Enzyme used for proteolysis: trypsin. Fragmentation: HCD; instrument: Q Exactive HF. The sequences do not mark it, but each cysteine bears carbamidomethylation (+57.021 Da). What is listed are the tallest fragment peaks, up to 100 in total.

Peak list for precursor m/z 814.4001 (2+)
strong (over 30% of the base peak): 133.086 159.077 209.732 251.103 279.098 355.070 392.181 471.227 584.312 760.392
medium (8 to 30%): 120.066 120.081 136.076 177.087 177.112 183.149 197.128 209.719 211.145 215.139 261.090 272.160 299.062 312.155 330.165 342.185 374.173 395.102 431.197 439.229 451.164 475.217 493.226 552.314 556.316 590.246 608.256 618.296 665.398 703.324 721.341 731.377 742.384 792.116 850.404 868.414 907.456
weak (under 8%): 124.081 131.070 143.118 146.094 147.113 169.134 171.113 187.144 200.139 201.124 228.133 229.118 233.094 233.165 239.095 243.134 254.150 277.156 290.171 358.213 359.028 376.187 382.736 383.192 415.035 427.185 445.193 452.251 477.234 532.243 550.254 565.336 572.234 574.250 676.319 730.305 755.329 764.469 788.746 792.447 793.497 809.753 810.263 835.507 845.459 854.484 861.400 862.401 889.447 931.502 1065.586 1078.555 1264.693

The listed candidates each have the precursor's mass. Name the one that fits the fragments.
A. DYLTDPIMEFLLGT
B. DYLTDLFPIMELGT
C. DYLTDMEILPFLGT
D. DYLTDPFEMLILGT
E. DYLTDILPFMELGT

B fits best. Matched fragment ions of the b and y series: 7 for A, 13 for B, 7 for C, 7 for D and 11 for E.

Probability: 99%
Assigned peaks: 120.066 [y1]; 177.087 [y2]; 290.171 [y3]; 550.254 [y5]; 760.392 [y7]; 907.456 [y8]; 279.098 [b2]; 392.181 [b3]; 493.226 [b4]; 608.256 [b5]; 721.341 [b6]; 868.414 [b7]; 1078.555 [b9]; 159.077 [y2-H2O]; 272.160 [y3-H2O]; 532.243 [y5-H2O]; 742.384 [y7-H2O]; 889.447 [y8-H2O]; 261.090 [b2-H2O]; 374.173 [b3-H2O]; 475.217 [b4-H2O]; 590.246 [b5-H2O]; 703.324 [b6-H2O]; 850.404 [b7-H2O]; 251.103 [a2]; 143.118 [internal LG-CO]; 171.113 [internal LG]; 183.149 [internal PI-CO]; 187.144 [internal LT-CO]; 197.128 [internal LT-H2O]; 201.124 [internal DL-CO]; 211.145 [internal PI]; 215.139 [internal LT]; 229.118 [internal DL]; 243.134 [internal EL]; 277.156 [internal YL]; 312.155 [internal LTD-H2O]; 330.165 [internal LTD]; 342.185 [internal PIM]; 358.213 [internal LFP]; 376.187 [internal DLF]; 431.197 [internal MELG]; 471.227 [internal PIME]; 477.234 [internal TDLF]; 584.312 [internal PIMEL]; 120.081 [imm F]; 136.076 [imm Y]